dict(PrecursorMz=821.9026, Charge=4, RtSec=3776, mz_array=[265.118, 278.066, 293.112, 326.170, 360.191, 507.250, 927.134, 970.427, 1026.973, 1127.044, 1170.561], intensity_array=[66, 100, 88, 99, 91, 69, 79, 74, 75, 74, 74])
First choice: LTYEPIDLSSILSDGEEKEVTKDTSNDSAK
Match confidence: 60%
Competing matches: none
Ion assignments: 970.427 is y18^2+; 1026.973 is y19^2+; 1127.044 is y21^2+; 1170.561 is y22^2+; 507.250 is b4; 360.191 is b3-H2O; 265.118 is internal TY; 293.112 is internal YE; 326.170 is internal PID

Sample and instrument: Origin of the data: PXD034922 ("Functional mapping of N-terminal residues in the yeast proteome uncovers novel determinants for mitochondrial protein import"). Sample: Saccharomyces cerevisiae. The sample: strain: BY4741; material: cells; genotype: MAK3-protein A tagged; treatment: bait Mak3p (NatC); extract: IgG affinity purification of translating ribosomes (sel-TRAP). Digestion was done with trypsin. Tandem mass spectra were obtained on Q Exactive by means of HCD fragmentation.